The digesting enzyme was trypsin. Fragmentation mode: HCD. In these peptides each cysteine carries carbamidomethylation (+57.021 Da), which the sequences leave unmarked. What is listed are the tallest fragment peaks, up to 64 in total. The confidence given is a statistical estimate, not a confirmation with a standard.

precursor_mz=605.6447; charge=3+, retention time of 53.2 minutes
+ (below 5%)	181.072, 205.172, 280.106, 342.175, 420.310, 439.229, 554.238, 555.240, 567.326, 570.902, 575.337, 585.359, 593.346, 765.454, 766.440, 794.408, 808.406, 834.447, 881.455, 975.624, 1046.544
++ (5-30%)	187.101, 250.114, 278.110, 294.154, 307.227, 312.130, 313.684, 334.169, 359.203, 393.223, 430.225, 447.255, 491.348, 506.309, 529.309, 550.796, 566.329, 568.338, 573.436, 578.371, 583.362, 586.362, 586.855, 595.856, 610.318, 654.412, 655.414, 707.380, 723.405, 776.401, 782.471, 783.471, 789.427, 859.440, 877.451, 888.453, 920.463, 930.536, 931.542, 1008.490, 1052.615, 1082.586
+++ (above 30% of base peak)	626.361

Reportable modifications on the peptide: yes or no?
Yes. Reportable: carbamylation on the N-terminus.

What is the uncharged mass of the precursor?
The m/z less the proton mass (1.00728), all multiplied by 3, is 1813.912 Da.

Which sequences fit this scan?
(carb)-HIVLSGGSTMYPGLPSR [0.99]

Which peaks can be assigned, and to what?
181.072 = b1+; 294.154 = b2+; 313.684 = y6++; 342.175 = y3-NH3+; 359.203 = y3+; 393.223 = b3+; 439.229 = b9-H2O++; 506.309 = b4+; 529.309 = y5+; 593.346 = b5+; 626.361 = y6+; 707.380 = b7+; 776.401 = b8-H2O+; 789.427 = y7+; 794.408 = b8+; 877.451 = b9-H2O+; 920.463 = y8+; 1008.490 = b10-H2O+